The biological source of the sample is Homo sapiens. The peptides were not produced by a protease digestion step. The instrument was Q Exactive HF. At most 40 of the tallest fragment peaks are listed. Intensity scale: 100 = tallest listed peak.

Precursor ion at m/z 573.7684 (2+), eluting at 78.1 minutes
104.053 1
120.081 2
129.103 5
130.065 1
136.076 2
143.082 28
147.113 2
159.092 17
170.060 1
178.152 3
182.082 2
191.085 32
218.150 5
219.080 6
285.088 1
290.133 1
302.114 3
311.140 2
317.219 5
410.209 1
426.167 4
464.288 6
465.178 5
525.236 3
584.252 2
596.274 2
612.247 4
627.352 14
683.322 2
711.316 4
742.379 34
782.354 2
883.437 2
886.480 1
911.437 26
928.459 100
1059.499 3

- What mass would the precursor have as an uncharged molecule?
  1145.522 Da = 2 × (m/z − 1.00728).

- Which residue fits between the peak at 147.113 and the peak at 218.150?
  Peak-to-peak difference 71.037; matches alanine (A), residue mass 71.037.

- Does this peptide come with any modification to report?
  None.

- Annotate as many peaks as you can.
  147.11 (y(1) +K), 218.15 (y(2) +A), 317.22 (y(3) +V), 464.29 (y(4) +F), 627.35 (y(5) +Y), 742.38 (y(6) +D), 928.46 (y(7) +W), 1059.50 (y(8) +M), 219.08 (b(2) +SM), 129.10 (y(1)-H2O), 911.44 (y(7)-NH3), 191.09 (a(2)), 302.11 (int(WD)), 311.14 (int(YF)), 410.21 (int(YFV)), 426.17 (int(DYF)), 465.18 (int(WDY)), 525.24 (int(DYFV)), 612.25 (int(WDYF)), 104.05 (imm(M)), 120.08 (imm(F)), 136.08 (imm(Y)), 159.09 (imm(W))

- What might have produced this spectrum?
  - SMWDYFVAK 99%

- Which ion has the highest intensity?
  Ion: y(7). m/z: 928.459. Corresponds to the last 7 residues (WDYFVAK), charge 1+.

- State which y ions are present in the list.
  y1, y2, y3, y4, y5, y6, y7 and y8.